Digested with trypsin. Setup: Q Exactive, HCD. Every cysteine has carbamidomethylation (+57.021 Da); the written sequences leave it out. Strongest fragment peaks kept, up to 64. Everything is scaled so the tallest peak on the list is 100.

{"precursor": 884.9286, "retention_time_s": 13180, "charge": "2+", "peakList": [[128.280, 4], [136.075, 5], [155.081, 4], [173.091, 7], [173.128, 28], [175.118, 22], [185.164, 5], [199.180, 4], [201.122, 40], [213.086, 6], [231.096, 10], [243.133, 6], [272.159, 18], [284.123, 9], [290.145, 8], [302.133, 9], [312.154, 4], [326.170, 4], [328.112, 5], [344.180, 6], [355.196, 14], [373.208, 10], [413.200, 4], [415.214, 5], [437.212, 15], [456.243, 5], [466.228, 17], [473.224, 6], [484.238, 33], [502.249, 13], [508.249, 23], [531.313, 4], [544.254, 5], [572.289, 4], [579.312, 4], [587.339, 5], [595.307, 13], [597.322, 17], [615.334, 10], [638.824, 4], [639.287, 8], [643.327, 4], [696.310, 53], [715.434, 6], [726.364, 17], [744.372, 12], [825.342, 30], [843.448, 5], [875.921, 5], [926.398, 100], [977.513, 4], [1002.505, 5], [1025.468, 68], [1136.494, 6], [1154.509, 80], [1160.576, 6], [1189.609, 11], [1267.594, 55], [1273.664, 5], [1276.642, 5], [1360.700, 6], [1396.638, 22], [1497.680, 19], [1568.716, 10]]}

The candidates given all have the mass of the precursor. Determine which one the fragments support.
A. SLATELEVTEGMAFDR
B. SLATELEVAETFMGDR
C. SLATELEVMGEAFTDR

(A)

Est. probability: 90%
Assignments: {"y_1+": 175.118, "y_2+": 290.145, "y_3+": 437.212, "y_4+": 508.249, "y_5+": 639.287, "y_6+": 696.310, "y_8+": 926.398, "y_9+": 1025.468, "y_10+": 1154.509, "y_11+": 1267.594, "y_12+": 1396.638, "y_13+": 1497.680, "y_14+": 1568.716, "b_2+": 201.122, "b_3+": 272.159, "b_4+": 373.208, "b_5+": 502.249, "b_6+": 615.334, "b_7+": 744.372, "b_8+": 843.448, "y_10-H2O+": 1136.494, "b_4-H2O+": 355.196, "b_5-H2O+": 484.238, "b_6-H2O+": 597.322, "b_7-H2O+": 726.364, "a_2+": 173.128, "a_6+": 587.339, "p-H2O++": 875.921, "internal AT-H2O": 155.081, "internal AT": 173.091, "internal TE-H2O": 213.086, "internal TE": 231.096, "internal EL": 243.133, "internal ATE-H2O": 284.123, "internal ATE": 302.133, "internal TEL-H2O": 326.170, "internal TEL": 344.180, "internal LATE": 415.214, "internal TELE": 473.224}